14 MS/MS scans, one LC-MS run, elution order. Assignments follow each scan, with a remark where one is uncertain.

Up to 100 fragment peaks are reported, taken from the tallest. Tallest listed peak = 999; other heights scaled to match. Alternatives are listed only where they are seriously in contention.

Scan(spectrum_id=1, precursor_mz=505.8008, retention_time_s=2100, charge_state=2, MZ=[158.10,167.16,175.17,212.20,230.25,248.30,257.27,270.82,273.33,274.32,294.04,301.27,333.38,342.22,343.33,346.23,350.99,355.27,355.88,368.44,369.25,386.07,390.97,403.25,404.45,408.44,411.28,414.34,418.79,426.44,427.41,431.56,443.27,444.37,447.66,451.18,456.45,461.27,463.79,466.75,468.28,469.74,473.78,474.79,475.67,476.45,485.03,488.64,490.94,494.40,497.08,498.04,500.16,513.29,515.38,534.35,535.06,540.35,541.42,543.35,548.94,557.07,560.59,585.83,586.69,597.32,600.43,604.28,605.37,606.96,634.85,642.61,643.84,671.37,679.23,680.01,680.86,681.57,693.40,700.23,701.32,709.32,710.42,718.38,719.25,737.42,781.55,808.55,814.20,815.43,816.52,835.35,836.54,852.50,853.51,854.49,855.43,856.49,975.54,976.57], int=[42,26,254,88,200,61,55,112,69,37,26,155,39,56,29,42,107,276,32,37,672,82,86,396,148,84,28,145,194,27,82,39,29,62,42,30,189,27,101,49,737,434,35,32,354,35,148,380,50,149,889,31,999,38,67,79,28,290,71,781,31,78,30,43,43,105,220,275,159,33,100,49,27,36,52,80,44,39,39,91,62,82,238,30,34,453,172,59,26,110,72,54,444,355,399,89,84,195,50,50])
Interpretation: [+229.1629]-ALEGHVR
How sure: 0.90
Modified residues: a TMT 6/10/11-plex tag on the N-terminus | Calculated monoisotopic mass: 1009.5872 Da | Precursor error: -0.1 ppm
Assignments:
m/z 175.17: y1
m/z 411.28: y3
m/z 468.28: y4
m/z 597.32: y5
m/z 710.42: y6
m/z 301.27: b1
m/z 414.34: b2
m/z 543.35: b3
m/z 600.43: b4
m/z 737.42: b5
m/z 369.25: b5^2
m/z 836.54: b6
m/z 418.79: b6^2
m/z 158.10: y1-NH3
m/z 257.27: y2-NH3
m/z 693.40: y6-NH3
m/z 515.38: a3
m/z 808.55: a6
m/z 497.08: p-H2O^2

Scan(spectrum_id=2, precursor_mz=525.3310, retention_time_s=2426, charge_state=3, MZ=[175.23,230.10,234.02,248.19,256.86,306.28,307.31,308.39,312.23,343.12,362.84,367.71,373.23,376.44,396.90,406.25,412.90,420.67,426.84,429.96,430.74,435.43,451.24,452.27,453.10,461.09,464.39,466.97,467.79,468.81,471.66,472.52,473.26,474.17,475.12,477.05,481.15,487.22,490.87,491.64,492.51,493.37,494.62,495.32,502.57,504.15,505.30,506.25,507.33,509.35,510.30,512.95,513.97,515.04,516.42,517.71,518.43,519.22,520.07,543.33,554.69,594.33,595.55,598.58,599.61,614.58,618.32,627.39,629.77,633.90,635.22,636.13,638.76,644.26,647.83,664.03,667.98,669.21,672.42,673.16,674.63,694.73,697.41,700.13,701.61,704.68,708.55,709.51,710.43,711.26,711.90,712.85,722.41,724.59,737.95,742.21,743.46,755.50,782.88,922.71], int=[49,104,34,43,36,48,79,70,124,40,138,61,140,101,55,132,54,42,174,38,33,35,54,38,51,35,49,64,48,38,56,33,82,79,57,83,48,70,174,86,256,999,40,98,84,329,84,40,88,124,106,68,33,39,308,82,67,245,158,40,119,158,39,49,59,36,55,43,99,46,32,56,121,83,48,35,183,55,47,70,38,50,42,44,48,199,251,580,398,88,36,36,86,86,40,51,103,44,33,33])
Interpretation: [+229.1629]-K[+229.1629]HQQAFK[+229.1629]
How sure: 0.40
Also possible: anything else (0.60)
Assignments:
m/z 376.44: y1
m/z 594.33: y3
m/z 722.41: y4
m/z 724.59: b2
m/z 362.84: b2^2
m/z 426.84: b3^2
m/z 490.87: b4^2

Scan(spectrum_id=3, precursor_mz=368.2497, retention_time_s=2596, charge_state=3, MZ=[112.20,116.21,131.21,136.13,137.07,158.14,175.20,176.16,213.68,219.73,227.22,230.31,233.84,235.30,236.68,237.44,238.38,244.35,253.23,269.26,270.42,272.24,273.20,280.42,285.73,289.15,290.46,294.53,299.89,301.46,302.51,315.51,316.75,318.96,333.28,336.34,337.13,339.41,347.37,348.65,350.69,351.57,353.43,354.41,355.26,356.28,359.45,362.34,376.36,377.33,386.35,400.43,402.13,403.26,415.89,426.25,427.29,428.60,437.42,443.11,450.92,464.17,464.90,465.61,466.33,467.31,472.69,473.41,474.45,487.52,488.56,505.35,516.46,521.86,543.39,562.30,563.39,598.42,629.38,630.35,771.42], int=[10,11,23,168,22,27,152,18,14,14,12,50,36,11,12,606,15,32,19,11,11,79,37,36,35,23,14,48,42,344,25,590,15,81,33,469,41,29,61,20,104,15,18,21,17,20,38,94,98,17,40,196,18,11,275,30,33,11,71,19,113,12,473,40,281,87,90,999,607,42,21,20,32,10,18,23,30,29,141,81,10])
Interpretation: not identified

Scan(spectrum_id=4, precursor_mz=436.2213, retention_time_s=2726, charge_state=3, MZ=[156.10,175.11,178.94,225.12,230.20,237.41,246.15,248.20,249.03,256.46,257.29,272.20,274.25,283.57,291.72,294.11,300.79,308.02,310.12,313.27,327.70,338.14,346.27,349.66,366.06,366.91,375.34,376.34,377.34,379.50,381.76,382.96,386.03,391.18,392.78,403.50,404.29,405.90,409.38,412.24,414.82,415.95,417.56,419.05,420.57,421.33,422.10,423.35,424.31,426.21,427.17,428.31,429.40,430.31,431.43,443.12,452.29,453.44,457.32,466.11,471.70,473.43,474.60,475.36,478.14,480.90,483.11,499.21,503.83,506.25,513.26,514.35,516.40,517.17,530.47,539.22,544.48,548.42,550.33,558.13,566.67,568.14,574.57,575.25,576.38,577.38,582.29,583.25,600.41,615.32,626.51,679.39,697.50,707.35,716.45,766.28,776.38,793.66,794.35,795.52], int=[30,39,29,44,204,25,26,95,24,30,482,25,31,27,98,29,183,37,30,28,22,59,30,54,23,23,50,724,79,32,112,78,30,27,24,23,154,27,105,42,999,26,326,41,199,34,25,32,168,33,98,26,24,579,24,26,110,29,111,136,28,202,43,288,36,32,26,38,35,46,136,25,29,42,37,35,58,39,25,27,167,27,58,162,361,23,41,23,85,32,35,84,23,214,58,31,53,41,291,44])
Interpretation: unidentified

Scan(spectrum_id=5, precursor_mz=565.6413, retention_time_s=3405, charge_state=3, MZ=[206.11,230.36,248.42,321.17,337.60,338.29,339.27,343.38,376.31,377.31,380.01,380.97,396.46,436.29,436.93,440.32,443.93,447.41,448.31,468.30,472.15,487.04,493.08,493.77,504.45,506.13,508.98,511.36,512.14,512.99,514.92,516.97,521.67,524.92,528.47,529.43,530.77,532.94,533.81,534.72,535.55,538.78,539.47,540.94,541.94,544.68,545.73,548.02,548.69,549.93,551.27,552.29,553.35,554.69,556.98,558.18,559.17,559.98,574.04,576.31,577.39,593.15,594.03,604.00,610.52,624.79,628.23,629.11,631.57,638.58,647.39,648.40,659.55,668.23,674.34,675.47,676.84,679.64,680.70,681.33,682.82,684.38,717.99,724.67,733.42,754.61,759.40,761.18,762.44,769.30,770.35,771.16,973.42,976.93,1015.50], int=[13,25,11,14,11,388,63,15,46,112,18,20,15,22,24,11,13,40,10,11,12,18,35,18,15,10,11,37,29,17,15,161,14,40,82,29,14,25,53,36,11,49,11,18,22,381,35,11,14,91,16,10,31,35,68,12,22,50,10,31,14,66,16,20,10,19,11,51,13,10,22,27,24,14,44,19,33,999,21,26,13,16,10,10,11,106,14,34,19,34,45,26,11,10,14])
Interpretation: no peptide assigned

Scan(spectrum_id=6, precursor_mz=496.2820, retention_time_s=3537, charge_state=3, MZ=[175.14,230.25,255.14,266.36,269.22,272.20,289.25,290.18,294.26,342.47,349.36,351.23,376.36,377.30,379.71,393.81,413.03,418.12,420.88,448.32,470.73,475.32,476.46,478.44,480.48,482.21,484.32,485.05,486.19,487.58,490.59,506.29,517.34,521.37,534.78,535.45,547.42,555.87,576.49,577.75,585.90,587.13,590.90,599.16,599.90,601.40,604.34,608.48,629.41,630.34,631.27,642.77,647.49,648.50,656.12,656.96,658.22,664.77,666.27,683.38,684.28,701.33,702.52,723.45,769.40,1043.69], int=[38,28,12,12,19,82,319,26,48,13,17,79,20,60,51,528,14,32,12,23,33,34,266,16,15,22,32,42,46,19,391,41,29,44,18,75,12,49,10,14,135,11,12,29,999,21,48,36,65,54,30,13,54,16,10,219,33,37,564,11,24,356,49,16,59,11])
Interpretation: [+229.1629]-FVPGRPSVENR
How sure: 0.99
Modified residues: a TMT 6/10/11-plex tag on the N-terminus | Calculated monoisotopic mass: 1485.8255 Da | Precursor error: -0.9 ppm
Assignments:
m/z 175.14: y1
m/z 289.25: y2
m/z 418.12: y3
m/z 517.34: y4
m/z 604.34: y5
m/z 701.33: y6
m/z 351.23: y6^2
m/z 506.29: y9^2
m/z 555.87: y10^2
m/z 377.30: b1
m/z 476.46: b2
m/z 393.81: b5^2
m/z 535.45: b8^2
m/z 599.90: b9^2
m/z 656.96: b10^2
m/z 272.20: y2-NH3
m/z 448.32: a2
m/z 490.59: p-H2O^3
m/z 702.52: y6 13C

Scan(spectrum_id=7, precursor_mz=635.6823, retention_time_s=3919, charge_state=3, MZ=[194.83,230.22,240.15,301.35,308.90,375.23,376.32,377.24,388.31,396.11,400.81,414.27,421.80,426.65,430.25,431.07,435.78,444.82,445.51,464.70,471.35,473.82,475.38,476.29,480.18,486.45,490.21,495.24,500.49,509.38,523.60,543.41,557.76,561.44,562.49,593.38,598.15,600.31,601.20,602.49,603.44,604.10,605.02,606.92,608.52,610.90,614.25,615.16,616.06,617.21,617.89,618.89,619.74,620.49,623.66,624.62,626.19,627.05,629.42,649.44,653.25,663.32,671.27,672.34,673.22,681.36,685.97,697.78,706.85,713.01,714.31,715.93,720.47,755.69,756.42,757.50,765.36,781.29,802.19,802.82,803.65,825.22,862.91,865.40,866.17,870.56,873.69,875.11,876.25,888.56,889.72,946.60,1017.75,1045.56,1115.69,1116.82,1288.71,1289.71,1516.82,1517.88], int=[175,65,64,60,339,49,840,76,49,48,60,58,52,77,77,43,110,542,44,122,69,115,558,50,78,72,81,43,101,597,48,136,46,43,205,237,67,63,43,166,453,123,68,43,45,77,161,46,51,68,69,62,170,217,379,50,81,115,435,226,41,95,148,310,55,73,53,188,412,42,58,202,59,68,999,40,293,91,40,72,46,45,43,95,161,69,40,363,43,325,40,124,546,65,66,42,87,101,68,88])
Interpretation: [+229.1629]-STSDPTQAPAASSVK[+229.1629]
How sure: 0.99
Modified residues: a TMT 6/10/11-plex tag on the N-terminus and a TMT 6/10/11-plex tag on K15 | Calculated monoisotopic mass: 1904.0257 Da | Precursor error: -0.3 ppm
Assignments:
m/z 376.32: y1
m/z 475.38: y2
m/z 562.49: y3
m/z 649.44: y4
m/z 720.47: y5
m/z 888.56: y7
m/z 444.82: y7^2
m/z 946.60: b7
m/z 473.82: b7^2
m/z 509.38: b8^2
m/z 593.38: b10^2
m/z 672.34: b12^2
m/z 715.93: b13^2
m/z 765.36: b14^2
m/z 870.56: y7-H2O
m/z 435.78: y7-H2O^2
m/z 464.70: b7-H2O^2
m/z 500.49: b8-H2O^2
m/z 663.32: b12-H2O^2
m/z 706.85: b13-H2O^2
m/z 756.42: b14-H2O^2
m/z 377.24: y1 13C
m/z 476.29: y2 13C
m/z 889.72: y7 13C

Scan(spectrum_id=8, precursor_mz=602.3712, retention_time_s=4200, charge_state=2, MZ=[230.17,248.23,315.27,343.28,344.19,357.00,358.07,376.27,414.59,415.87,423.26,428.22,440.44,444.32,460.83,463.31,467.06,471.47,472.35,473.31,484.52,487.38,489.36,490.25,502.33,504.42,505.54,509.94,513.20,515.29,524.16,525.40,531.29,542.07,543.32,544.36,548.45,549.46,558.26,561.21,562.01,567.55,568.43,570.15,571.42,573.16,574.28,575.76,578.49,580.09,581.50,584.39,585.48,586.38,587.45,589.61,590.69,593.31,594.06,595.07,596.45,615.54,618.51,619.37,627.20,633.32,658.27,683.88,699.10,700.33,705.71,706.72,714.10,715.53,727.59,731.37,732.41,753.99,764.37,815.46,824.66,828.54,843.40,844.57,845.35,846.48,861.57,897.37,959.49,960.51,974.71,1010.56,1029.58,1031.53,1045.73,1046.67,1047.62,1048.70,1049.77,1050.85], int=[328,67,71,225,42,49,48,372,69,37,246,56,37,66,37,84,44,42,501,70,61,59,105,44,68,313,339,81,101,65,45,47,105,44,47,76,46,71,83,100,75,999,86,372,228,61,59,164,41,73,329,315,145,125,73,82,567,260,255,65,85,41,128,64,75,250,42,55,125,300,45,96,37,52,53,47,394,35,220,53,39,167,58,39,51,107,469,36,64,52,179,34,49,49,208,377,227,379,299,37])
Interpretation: [+229.1629]-EIVGAEK[+229.1629]
How sure: 0.45
Also possible: anything else (0.55)
Assignments:
m/z 376.27: y1
m/z 633.32: y4
m/z 732.41: y5
m/z 423.26: y6^2
m/z 472.35: b2
m/z 571.42: b3
m/z 487.38: y2-H2O
m/z 715.53: y5-NH3
m/z 444.32: a2
m/z 543.32: a3
m/z 828.54: b6 or y6-NH3
m/z 593.31: p-H2O^2
m/z 473.31: b2 13C

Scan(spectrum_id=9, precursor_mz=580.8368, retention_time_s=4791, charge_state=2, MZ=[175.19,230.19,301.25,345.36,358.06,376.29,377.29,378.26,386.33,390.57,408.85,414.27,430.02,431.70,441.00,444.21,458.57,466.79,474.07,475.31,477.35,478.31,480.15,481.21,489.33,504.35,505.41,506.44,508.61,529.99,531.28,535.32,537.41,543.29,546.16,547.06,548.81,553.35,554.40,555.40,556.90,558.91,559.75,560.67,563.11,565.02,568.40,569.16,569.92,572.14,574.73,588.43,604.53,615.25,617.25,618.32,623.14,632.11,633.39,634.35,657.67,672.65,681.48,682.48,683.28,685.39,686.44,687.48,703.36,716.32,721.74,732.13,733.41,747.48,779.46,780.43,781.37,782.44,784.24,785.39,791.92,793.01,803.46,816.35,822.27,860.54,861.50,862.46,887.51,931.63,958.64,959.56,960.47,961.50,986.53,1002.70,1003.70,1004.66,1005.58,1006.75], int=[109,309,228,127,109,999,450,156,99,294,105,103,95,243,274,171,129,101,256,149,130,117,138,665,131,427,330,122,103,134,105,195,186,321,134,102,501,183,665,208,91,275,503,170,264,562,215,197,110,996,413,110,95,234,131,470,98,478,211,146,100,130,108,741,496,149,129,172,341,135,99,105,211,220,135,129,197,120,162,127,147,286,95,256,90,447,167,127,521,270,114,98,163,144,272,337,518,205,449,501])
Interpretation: [+229.1629]-AIEC[+57.0215]LAVR
How sure: 0.90
Modified residues: a TMT 6/10/11-plex tag on the N-terminus and carbamidomethylation on C4 | Calculated monoisotopic mass: 1159.6586 Da | Precursor error: +0.4 ppm
Assignments:
m/z 175.19: y1
m/z 345.36: y3
m/z 618.32: y5
m/z 747.48: y6
m/z 860.54: y7
m/z 301.25: b1
m/z 414.27: b2
m/z 543.29: b3
m/z 703.36: b4
m/z 816.35: b5
m/z 887.51: b6
m/z 986.53: b7
m/z 685.39: b4-H2O
m/z 386.33: a2
m/z 572.14: p-H2O^2
m/z 861.50: y7 13C

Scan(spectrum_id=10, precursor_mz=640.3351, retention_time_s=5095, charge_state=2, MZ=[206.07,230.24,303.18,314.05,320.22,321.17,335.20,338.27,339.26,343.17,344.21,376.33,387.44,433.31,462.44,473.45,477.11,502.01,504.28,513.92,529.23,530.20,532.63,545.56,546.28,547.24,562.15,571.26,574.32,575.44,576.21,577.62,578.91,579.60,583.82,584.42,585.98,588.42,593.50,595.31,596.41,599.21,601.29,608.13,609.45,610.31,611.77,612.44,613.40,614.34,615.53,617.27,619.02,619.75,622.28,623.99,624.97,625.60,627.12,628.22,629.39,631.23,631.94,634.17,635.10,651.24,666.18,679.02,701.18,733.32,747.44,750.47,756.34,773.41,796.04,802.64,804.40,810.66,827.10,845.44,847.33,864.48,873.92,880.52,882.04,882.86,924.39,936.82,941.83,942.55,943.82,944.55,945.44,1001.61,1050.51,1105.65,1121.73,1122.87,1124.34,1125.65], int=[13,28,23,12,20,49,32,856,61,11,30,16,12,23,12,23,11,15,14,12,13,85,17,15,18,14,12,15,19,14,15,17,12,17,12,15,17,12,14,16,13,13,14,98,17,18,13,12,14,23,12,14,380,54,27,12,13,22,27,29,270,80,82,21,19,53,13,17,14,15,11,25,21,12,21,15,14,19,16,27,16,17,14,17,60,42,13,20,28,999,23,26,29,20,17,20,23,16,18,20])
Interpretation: [+229.1629]-NWVPTDYR
How sure: 0.75
Also possible: anything else (0.25)
Assignments:
m/z 338.27: y2
m/z 651.24: y5
m/z 750.47: y6
m/z 344.21: b1
m/z 530.20: b2
m/z 629.39: b3
m/z 942.55: b6
m/z 1105.65: b7
m/z 321.17: y2-NH3
m/z 634.17: y5-NH3
m/z 631.23: p-H2O^2

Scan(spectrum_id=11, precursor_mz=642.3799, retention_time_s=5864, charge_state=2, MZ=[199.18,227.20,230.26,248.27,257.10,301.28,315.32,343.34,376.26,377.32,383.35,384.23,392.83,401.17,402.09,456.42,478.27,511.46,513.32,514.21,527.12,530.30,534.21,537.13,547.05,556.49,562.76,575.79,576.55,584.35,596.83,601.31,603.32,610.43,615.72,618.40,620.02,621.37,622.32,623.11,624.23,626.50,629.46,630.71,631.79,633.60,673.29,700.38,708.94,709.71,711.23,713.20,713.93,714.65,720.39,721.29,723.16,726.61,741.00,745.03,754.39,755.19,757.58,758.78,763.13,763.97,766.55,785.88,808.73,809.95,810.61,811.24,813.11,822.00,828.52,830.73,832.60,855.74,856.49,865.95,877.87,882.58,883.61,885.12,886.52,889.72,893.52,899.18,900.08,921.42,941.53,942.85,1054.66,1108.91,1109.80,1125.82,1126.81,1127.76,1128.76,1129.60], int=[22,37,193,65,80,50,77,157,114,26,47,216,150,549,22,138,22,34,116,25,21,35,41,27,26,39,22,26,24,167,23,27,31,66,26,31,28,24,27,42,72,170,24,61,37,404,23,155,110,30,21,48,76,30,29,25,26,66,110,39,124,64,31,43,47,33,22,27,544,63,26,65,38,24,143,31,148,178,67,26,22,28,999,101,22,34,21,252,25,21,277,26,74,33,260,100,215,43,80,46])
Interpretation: [+229.1629]-LLQGLEPER
How sure: 0.80
Also possible: anything else (0.20)
Assignments:
m/z 401.17: y3
m/z 530.30: y4
m/z 700.38: y6
m/z 828.52: y7
m/z 941.53: y8
m/z 343.34: b1
m/z 456.42: b2
m/z 584.35: b3
m/z 754.39: b5
m/z 883.61: b6
m/z 1109.80: b8
m/z 384.23: y3-NH3
m/z 513.32: y4-NH3
m/z 315.32: a1
m/z 556.49: a3
m/z 633.60: p-H2O^2
m/z 402.09: y3 13C
m/z 514.21: y4-NH3 13C

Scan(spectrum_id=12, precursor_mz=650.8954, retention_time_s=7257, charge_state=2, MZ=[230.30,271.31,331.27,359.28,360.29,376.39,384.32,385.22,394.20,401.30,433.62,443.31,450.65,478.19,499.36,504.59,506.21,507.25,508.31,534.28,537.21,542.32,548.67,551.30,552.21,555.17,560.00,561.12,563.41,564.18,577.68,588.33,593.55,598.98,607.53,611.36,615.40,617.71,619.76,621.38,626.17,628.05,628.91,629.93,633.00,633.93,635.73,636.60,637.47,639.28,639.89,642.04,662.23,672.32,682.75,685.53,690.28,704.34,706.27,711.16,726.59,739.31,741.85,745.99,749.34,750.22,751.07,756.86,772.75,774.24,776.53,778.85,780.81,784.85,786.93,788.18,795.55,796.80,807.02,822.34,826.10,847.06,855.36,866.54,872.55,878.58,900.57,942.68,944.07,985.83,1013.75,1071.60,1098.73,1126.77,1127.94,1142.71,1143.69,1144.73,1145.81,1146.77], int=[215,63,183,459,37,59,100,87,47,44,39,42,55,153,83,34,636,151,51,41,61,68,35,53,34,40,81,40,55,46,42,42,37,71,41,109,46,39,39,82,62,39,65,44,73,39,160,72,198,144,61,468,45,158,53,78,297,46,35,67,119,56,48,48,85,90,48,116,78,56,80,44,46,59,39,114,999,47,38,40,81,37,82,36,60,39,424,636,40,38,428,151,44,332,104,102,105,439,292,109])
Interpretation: [+229.1629]-EFPSPLLLR
How sure: 0.90
Modified residues: a TMT 6/10/11-plex tag on the N-terminus | Calculated monoisotopic mass: 1299.7754 Da | Precursor error: +0.7 ppm
Assignments:
m/z 401.30: y3
m/z 611.36: y5
m/z 795.55: y7
m/z 942.68: y8
m/z 359.28: b1
m/z 506.21: b2
m/z 690.28: b4
m/z 900.57: b6
m/z 1013.75: b7
m/z 1126.77: b8
m/z 271.31: y2-NH3
m/z 384.32: y3-NH3
m/z 672.32: b4-H2O
m/z 331.27: a1
m/z 872.55: a6
m/z 1098.73: a8
m/z 642.04: p-H2O^2
m/z 360.29: b1 13C
m/z 507.25: b2 13C
m/z 1127.94: b8 13C

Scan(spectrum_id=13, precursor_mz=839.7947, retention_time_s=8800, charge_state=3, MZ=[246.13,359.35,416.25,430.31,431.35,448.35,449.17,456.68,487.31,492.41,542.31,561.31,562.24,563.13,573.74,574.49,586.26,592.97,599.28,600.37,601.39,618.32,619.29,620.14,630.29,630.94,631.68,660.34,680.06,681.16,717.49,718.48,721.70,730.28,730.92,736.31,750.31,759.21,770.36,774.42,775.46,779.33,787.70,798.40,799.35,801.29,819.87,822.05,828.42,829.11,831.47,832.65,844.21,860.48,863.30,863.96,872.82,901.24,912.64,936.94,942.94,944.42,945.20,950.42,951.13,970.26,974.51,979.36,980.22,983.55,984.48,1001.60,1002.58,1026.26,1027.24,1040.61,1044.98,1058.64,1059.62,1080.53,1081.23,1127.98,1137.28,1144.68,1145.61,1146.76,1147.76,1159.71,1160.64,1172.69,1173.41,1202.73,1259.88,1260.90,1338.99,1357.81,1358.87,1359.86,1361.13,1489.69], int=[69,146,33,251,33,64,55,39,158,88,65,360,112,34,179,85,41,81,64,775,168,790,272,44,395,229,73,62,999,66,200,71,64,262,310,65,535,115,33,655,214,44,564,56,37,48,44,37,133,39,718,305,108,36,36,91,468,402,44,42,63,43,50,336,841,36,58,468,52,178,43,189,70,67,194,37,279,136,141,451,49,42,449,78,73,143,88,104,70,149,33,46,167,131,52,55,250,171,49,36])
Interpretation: unidentified

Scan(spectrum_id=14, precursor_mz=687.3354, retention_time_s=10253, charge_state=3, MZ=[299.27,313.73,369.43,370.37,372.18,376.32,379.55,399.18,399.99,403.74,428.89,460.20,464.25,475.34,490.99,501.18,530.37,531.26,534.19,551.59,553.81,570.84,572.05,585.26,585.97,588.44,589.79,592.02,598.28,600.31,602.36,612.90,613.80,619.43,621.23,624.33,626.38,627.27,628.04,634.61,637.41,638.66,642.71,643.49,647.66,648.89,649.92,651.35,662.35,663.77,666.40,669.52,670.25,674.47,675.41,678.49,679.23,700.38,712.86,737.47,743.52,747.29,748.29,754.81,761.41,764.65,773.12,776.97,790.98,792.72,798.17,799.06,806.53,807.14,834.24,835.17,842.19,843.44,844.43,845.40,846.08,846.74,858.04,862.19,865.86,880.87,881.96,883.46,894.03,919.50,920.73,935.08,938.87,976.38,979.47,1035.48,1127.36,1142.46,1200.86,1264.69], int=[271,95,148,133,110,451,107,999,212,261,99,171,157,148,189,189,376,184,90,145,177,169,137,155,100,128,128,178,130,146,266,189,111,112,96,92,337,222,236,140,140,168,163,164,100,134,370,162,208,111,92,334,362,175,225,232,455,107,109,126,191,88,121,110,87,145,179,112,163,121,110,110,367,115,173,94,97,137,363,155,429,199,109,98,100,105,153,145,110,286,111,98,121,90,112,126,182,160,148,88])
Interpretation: unassigned

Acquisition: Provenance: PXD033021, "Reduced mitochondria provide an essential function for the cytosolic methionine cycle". In terms of species, the sample is from Paratrimastix pyriformis. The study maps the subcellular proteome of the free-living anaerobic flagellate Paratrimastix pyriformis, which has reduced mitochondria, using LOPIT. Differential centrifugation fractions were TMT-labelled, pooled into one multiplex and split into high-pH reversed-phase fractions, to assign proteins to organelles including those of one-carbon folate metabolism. Experimental condition: material: cells; tmt channels: differential centrifugation subcellular fractions (LOPIT). Protease: trypsin. Fragmentation by CID; spectra measured on Orbitrap Fusion. Low-resolution MS/MS; allow 0.5 m/z on fragment masses.